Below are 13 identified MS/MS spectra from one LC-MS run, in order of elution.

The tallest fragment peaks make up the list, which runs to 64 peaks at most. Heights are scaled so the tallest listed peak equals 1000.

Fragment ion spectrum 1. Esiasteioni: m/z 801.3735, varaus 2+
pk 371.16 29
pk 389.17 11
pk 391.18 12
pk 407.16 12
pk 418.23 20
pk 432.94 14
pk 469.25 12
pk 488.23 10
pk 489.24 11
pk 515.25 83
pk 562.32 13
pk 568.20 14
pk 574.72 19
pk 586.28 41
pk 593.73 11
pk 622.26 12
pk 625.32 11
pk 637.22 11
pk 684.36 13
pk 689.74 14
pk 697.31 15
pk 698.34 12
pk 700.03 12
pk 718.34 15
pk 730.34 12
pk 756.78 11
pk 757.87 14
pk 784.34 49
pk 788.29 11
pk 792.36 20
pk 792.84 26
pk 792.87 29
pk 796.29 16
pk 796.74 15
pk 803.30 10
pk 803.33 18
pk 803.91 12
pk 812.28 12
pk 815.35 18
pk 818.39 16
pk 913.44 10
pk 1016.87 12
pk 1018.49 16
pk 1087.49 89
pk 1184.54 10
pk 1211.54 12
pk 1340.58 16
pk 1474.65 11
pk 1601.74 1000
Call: KAEGEPGDEGQLEDK 0.90
Peak annotations:
391.18 → y(3)
818.39 → y(7)
1087.49 → y(10)
515.25 → b(5)
784.34 → b(8)
1211.54 → b(12)
1340.58 → b(13)
792.36 → p-H2O^2
792.84 → p-NH3^2
792.87 → p-H2O^2 iso1

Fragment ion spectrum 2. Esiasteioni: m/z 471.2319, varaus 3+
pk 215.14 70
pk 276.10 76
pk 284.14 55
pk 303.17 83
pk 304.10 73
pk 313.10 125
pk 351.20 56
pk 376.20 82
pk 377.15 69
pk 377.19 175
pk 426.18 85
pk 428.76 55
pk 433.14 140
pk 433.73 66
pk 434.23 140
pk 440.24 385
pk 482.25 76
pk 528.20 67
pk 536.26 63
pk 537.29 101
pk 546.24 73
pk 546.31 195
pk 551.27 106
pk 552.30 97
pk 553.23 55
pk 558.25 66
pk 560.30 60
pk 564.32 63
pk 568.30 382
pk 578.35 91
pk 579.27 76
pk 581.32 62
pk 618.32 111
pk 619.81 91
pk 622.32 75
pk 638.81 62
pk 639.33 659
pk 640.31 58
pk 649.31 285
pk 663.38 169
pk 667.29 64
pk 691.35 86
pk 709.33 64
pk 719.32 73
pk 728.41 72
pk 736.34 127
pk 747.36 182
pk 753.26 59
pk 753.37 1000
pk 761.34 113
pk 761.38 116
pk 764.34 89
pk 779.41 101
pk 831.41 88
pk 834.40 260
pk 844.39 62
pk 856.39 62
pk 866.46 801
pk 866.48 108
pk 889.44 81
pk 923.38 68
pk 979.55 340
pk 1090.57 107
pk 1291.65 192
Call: C(+71.04)EELLNAQHQR 0.99
Peak annotations:
303.17 → y(2)
440.24 → y(3)
568.30 → y(4)
639.33 → y(5)
753.37 → y(6)
377.19 → y(6)^2
866.46 → y(7)
433.73 → y(7)^2
979.55 → y(8)
304.10 → b(2)
433.14 → b(3)
844.39 → b(7)
551.27 → y(4)-NH3
622.32 → y(5)-NH3
736.34 → y(6)-NH3
1090.57 → y(9)-H2O
528.20 → b(4)-H2O
546.24 → b(9)-H2O^2
276.10 → a(2)

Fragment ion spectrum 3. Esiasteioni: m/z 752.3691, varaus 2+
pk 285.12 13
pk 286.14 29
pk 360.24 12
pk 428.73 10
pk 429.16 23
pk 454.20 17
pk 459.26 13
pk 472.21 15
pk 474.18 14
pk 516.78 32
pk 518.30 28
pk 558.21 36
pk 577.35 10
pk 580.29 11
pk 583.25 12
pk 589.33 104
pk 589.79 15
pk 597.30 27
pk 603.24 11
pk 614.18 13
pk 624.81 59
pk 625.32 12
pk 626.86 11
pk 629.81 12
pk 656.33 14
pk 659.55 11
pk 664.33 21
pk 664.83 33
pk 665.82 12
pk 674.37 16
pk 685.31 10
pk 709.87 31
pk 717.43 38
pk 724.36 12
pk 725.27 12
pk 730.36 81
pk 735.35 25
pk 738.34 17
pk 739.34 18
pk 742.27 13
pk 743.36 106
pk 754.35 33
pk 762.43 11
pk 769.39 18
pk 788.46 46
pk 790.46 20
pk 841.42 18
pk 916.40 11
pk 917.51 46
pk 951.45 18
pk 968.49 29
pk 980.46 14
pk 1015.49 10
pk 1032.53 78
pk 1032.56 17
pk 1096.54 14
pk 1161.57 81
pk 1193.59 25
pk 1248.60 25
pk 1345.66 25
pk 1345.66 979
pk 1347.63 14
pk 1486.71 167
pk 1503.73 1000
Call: GTPSEDEAKAETIR 0.99
Peak annotations:
518.30 → y(4)
589.33 → y(5)
717.43 → y(6)
788.46 → y(7)
917.51 → y(8)
459.26 → y(8)^2
1032.53 → y(9)
516.78 → y(9)^2
1161.57 → y(10)
1248.60 → y(11)
624.81 → y(11)^2
1345.66 → y(12)
472.21 → b(5)
1015.49 → y(9)-NH3
664.33 → y(12)-H2O^2
664.83 → y(12)-NH3^2
454.20 → b(5)-H2O
743.36 → p-H2O^2
1503.73 → p
429.16 → int. PSED
558.21 → int. PSEDE

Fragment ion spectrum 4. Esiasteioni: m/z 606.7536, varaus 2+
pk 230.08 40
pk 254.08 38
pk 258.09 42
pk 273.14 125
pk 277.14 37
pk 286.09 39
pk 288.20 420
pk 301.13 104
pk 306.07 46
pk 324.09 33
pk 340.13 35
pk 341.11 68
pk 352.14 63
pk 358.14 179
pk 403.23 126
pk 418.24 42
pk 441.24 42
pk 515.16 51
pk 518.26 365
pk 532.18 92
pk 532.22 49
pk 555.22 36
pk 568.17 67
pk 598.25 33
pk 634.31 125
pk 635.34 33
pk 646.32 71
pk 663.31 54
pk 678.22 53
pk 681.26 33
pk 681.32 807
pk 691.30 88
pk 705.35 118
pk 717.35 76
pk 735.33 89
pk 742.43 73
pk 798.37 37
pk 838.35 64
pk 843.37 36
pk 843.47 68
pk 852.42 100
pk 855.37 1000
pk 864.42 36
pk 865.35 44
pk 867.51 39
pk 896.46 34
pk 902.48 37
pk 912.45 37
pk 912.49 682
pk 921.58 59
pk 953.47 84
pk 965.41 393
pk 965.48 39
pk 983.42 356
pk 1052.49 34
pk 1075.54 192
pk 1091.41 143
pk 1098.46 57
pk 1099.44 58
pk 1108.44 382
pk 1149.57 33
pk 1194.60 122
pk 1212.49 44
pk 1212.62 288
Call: NDQC(+71.04)YDDIR 0.99
Peak annotations:
288.20 → y(2)
403.23 → y(3)
518.26 → y(4)
681.32 → y(5)
855.37 → y(6)
983.42 → y(7)
1098.46 → y(8)
230.08 → b(2)
358.14 → b(3)
532.18 → b(4)
663.31 → y(5)-H2O
965.41 → y(7)-H2O
340.13 → b(3)-H2O
341.11 → b(3)-NH3
515.16 → b(4)-NH3
678.22 → b(5)-NH3
568.17 → int. C(+71.04)YDD

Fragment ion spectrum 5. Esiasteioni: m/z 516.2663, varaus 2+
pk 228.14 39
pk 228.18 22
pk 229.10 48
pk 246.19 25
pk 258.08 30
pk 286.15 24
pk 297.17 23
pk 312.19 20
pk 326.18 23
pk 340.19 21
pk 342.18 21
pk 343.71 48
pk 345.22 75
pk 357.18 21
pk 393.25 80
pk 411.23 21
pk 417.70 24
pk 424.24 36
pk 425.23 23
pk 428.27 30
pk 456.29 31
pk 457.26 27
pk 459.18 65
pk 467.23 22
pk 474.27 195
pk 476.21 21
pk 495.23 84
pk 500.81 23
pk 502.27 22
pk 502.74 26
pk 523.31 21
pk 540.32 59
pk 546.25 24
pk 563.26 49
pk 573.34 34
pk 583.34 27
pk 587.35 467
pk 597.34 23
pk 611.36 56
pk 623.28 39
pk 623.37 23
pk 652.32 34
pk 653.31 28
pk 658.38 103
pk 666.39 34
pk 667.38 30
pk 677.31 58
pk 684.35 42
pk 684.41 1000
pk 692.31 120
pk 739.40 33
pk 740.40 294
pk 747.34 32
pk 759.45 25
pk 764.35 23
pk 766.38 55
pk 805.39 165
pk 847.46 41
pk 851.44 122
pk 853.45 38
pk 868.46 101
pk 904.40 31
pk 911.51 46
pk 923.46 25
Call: YQEAFFVK 0.99
Peak annotations:
246.19 → y(2)
393.25 → y(3)
540.32 → y(4)
611.36 → y(5)
740.40 → y(6)
868.46 → y(7)
851.44 → y(7)-NH3

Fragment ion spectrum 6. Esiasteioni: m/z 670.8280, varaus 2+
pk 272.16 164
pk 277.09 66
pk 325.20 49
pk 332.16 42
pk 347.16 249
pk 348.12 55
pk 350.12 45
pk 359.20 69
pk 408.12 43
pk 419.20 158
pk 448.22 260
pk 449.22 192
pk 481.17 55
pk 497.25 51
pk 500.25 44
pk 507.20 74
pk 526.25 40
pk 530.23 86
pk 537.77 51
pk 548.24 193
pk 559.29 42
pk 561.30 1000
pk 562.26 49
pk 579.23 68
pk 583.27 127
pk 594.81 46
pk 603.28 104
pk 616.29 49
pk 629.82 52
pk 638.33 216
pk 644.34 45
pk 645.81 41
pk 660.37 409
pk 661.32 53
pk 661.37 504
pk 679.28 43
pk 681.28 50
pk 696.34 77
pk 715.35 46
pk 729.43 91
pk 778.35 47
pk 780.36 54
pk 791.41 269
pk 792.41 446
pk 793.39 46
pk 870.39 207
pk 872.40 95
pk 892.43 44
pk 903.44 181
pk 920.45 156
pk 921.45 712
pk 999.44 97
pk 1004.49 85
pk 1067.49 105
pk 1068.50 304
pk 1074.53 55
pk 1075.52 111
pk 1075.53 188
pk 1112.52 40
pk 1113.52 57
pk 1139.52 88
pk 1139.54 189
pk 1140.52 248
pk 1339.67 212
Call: EVIEC(+71.04)LYAC(+71.04)R 0.99
Peak annotations:
583.27 → y(4)
696.34 → y(5)
870.39 → y(6)
999.44 → y(7)
1112.52 → y(8)
921.45 → b(7)
548.24 → y(8)-NH3^2
903.44 → b(7)-H2O

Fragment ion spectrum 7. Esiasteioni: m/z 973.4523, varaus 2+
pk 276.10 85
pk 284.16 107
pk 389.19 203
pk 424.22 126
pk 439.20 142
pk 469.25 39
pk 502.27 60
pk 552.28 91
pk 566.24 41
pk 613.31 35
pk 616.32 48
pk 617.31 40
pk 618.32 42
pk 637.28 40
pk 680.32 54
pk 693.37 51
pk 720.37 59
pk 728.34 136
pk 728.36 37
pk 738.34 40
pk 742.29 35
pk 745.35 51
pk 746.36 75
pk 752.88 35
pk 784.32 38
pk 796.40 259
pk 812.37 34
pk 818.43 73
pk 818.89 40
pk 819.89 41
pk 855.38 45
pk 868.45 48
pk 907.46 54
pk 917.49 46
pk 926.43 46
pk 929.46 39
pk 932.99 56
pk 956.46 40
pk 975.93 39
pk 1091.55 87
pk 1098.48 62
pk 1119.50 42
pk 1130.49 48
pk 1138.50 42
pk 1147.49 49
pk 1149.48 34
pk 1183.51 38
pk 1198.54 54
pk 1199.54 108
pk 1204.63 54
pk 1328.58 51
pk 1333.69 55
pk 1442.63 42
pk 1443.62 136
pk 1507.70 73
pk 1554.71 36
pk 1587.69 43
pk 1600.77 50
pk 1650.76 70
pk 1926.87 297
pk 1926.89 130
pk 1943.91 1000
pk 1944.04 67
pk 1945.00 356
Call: FYQC(+71.04)EIC(+71.04)VVDTQTVR 0.90
Peak annotations:
818.43 → y(7)
917.49 → y(8)
1091.55 → y(9)
1204.63 → y(10)
1333.69 → y(11)
1507.70 → y(12)
439.20 → b(3)
742.29 → b(5)
855.38 → b(6)
1443.62 → b(11)
745.35 → y(12)-H2O^2

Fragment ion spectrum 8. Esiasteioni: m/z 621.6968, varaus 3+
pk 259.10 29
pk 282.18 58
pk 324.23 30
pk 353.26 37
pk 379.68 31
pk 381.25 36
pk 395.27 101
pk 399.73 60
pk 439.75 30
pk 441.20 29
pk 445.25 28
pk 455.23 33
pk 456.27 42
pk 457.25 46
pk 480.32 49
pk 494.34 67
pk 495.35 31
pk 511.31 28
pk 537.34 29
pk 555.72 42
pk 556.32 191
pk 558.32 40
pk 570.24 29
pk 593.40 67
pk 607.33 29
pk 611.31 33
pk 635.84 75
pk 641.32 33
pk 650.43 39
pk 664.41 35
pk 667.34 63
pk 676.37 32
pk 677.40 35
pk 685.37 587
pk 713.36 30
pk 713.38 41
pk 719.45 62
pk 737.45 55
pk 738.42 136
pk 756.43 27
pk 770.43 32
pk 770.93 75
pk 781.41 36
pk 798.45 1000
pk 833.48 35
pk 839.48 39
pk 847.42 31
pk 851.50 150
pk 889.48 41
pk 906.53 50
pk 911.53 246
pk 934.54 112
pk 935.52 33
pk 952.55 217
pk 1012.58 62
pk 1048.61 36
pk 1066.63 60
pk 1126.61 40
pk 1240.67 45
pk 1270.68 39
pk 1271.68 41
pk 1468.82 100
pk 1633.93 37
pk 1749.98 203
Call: GHAHPAKVLTLDIYLSK 0.90
Peak annotations:
738.42 → y(6)
851.50 → y(7)
952.55 → y(8)
798.45 → b(8)
399.73 → b(8)^2
911.53 → b(9)
456.27 → b(9)^2
1012.58 → b(10)
677.40 → b(13)^2
833.48 → y(7)-H2O
934.54 → y(8)-H2O
935.52 → y(8)-NH3
1048.61 → y(9)-NH3
781.41 → b(8)-NH3

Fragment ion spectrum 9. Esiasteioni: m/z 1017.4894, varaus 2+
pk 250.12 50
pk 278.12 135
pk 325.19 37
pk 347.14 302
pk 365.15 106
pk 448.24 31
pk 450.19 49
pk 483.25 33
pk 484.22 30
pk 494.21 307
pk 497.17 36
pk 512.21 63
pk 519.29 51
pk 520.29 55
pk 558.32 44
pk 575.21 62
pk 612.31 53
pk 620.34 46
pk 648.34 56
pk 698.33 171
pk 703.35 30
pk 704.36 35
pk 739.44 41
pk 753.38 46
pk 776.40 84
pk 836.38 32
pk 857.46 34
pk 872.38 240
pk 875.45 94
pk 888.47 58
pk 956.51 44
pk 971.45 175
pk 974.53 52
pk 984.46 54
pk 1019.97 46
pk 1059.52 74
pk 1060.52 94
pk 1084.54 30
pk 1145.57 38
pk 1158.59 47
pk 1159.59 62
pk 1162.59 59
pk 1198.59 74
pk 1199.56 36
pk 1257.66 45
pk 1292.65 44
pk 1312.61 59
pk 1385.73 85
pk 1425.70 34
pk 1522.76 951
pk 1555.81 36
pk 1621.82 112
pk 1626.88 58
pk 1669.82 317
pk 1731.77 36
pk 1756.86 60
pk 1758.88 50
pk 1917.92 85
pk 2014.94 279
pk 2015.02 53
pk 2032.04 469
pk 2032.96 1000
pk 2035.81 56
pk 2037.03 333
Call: NYSFPLNNLVC(+71.04)SYDSVK 0.99
Peak annotations:
448.24 → y(4)
698.33 → y(6)
872.38 → y(7)
971.45 → y(8)
1084.54 → y(9)
1198.59 → y(10)
1312.61 → y(11)
1425.70 → y(12)
1522.76 → y(13)
1669.82 → y(14)
1756.86 → y(15)
278.12 → b(2)
365.15 → b(3)
512.21 → b(4)
836.38 → b(7)
1162.59 → b(10)
704.36 → y(12)-H2O^2
753.38 → y(13)-NH3^2
347.14 → b(3)-H2O
494.21 → b(4)-H2O
1145.57 → b(10)-NH3
250.12 → a(2)
484.22 → a(4)
325.19 → int. PLN

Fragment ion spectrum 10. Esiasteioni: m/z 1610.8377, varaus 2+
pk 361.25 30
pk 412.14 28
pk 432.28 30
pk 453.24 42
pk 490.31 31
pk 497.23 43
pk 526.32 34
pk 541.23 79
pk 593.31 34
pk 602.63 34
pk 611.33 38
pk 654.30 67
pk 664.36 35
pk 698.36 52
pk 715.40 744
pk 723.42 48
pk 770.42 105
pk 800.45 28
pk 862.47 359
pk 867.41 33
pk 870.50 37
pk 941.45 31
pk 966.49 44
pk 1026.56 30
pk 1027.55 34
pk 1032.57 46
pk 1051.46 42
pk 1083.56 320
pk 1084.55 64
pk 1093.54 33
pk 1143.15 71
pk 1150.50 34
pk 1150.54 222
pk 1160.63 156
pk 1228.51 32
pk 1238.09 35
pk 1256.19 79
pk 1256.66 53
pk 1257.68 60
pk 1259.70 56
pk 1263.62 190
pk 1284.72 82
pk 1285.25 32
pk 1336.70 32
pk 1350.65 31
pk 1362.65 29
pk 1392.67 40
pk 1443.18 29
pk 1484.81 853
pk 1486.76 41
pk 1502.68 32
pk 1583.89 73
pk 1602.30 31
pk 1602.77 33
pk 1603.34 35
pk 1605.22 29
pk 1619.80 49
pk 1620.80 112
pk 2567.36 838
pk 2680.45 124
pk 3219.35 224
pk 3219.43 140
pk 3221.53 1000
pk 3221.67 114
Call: (-17.03)-QDSNLIGPEGGVLSSTVVPQVQAVFPEGALTK 0.90
Peak annotations:
361.25 → y(3)
432.28 → y(4)
715.40 → y(7)
862.47 → y(8)
1032.57 → y(10)
1160.63 → y(11)
1259.70 → y(12)
1484.81 → y(14)
1583.89 → y(15)
2567.36 → y(26)
2680.45 → y(27)
541.23 → b(5)
654.30 → b(6)
1051.46 → b(11)
1150.54 → b(12)
1263.62 → b(13)
1350.65 → b(14)
698.36 → y(7)-NH3
1027.55 → y(20)-NH3^2
1619.80 → b(17)-H2O
1620.80 → b(17)-NH3
1602.30 → p-NH3^2
453.24 → int. PQVQ

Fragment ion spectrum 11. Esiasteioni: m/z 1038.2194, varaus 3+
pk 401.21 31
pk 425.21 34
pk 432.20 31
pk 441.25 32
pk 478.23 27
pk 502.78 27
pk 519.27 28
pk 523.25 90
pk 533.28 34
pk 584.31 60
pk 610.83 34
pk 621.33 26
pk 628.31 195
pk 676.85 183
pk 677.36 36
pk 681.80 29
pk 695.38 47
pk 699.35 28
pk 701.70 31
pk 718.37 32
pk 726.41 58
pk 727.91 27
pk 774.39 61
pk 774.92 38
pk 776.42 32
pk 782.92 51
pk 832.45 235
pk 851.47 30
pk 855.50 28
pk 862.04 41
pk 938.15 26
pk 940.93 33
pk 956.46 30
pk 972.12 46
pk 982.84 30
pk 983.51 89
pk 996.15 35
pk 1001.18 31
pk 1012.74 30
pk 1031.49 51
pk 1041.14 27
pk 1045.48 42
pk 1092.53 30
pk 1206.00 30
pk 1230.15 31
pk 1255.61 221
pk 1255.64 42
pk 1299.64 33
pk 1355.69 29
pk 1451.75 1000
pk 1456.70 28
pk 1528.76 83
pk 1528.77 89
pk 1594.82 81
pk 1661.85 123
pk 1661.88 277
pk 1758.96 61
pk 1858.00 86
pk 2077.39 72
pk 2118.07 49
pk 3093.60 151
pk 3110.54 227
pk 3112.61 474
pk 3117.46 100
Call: YAHLVDVGQVGVNVPIPVPLPM(+15.99)FSFTGSR 0.90
Peak annotations:
1045.48 → y(9)
523.25 → y(9)^2
1255.61 → y(11)
628.31 → y(11)^2
782.92 → y(14)^2
584.31 → b(5)
699.35 → b(6)
983.51 → b(9)
676.85 → b(13)^2
1451.75 → b(14)
774.92 → b(15)^2
1661.88 → b(16)
1758.96 → b(17)
1858.00 → b(18)
1230.15 → b(23)^2
774.39 → y(14)-NH3^2
533.28 → b(10)-NH3^2
610.83 → b(12)-H2O^2
3112.61 → p

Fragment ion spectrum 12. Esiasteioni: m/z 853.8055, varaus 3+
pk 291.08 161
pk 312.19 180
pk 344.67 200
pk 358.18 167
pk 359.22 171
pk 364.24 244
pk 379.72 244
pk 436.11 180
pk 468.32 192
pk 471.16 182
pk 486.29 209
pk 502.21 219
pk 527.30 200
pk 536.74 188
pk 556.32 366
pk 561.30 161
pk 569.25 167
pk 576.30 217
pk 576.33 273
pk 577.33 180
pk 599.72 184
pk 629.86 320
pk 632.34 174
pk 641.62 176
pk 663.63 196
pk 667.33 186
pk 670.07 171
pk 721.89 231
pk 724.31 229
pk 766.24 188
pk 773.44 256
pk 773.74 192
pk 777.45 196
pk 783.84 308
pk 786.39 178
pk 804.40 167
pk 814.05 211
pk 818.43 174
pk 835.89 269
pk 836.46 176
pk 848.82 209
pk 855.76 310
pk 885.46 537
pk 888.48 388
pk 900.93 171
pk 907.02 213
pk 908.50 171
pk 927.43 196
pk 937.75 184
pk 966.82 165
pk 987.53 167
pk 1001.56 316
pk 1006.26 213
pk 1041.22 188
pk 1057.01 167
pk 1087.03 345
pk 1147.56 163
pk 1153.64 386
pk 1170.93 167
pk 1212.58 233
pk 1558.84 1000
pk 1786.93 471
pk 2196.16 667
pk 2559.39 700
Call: ILHPSEAHILFSNVLDVLAVSER 0.90
Peak annotations:
561.30 → y(5)
773.44 → y(7)
888.48 → y(8)
1001.56 → y(9)
2196.16 → y(20)
364.24 → b(3)
885.46 → b(8)
556.32 → b(10)^2
629.86 → b(11)^2
1558.84 → b(14)
836.46 → b(15)^2
1786.93 → b(16)
721.89 → b(13)-NH3^2
2559.39 → p

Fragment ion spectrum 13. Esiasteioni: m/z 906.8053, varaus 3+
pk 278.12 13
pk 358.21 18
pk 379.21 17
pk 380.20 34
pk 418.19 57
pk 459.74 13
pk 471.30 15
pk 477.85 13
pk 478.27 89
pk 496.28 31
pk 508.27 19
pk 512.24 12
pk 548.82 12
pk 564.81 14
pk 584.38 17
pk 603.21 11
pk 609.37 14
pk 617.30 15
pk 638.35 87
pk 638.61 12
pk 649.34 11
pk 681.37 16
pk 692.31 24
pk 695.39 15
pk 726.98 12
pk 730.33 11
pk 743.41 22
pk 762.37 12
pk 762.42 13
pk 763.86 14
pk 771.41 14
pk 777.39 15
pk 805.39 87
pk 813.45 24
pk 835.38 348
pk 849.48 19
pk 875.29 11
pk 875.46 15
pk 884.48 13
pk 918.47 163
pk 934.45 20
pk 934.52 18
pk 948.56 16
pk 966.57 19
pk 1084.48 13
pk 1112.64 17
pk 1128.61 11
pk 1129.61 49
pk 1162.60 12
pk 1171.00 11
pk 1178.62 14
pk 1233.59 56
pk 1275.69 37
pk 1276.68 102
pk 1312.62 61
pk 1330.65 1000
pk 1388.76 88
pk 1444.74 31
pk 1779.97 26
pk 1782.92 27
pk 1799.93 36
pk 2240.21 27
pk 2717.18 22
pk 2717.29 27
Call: FELC(+71.04)QLLPLFLPPTTVPPEC(+71.04)YR 0.90
Peak annotations:
512.24 → y(3)
835.38 → y(6)
418.19 → y(6)^2
934.45 → y(7)
1233.59 → y(10)
617.30 → y(10)^2
1330.65 → y(11)
692.31 → b(5)
805.39 → b(6)
918.47 → b(7)
1128.61 → b(9)
1275.69 → b(10)
1388.76 → b(11)
1312.62 → y(11)-H2O
1782.92 → y(15)-H2O
358.21 → int. PLF
471.30 → int. LPLF
496.28 → int. PPTTV

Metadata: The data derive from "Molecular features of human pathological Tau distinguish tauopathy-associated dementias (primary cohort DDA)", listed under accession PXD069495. The sample was obtained from Homo sapiens. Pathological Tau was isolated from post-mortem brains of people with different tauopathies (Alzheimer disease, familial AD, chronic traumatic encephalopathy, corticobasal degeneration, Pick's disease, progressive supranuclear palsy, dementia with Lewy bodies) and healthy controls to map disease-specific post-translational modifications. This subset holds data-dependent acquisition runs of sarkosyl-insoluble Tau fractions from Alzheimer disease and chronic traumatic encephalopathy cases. Sample details: material: cerebral cortex; clinical group: chronic traumatic encephalopathy; extract: sarkosyl-insoluble fraction. Digested with trypsin. The instrument in this experiment was timsTOF Pro.